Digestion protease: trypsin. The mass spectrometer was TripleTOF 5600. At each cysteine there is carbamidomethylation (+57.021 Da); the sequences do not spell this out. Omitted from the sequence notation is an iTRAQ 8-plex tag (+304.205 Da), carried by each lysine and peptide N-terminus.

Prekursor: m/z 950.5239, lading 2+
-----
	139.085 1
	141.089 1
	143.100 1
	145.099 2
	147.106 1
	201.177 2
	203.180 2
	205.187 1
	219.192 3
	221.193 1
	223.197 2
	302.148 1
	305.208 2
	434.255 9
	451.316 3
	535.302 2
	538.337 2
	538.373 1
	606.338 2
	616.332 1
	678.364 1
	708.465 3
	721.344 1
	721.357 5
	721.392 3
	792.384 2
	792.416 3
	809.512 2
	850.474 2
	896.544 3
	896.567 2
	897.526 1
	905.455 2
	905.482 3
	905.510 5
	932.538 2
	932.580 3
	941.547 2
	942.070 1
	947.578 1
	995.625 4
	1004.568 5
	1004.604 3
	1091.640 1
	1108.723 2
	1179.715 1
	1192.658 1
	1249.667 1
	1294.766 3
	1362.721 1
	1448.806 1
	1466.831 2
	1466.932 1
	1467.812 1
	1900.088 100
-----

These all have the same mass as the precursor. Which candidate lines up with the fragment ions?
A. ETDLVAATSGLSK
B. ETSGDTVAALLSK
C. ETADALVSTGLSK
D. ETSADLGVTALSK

Choice C (ETADALVSTGLSK).

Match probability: 99%
Matched peaks: {"434.26": "b1", "451.32": "y1", "535.30": "b2", "606.34": "b3", "708.47": "y4", "721.36": "b4", "792.42": "b5", "809.51": "y5", "896.54": "y6", "905.48": "b6", "941.55": "precursor-H2O++", "1004.57": "b7", "1091.64": "y8-NH3", "1179.72": "y9", "1192.66": "b9", "1249.67": "b10", "1294.77": "y10", "1362.72": "b11", "1448.81": "y12-H2O", "1466.83": "y12", "1900.09": "precursor"}